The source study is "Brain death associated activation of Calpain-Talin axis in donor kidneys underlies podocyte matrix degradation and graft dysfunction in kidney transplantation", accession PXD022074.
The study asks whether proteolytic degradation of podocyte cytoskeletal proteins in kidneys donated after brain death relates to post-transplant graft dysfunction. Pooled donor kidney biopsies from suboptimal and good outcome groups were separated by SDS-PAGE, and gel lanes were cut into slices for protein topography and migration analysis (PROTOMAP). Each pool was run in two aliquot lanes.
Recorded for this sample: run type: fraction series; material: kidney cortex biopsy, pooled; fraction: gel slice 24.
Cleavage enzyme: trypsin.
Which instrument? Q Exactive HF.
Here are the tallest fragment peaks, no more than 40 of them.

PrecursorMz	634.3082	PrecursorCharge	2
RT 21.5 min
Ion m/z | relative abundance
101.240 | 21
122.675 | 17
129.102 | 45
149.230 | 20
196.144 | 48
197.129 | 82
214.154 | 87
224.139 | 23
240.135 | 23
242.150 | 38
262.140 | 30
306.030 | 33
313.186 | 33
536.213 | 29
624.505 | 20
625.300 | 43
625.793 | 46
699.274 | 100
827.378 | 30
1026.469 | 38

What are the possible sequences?
QLAQKYNC[Carbamidomethyl]DK [near certain, 99%]

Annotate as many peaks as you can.
699.274 (y5), 214.154 (a2), 625.793 (precursor-NH3(2+)), 129.102 (y1-H2O), 625.300 (precursor-H2O(2+)), 1026.469 (y8), 242.150 (b2), 313.186 (b3), 262.140 (y2), 827.378 (y6), 536.213 (y4), 224.139 (b2-H2O)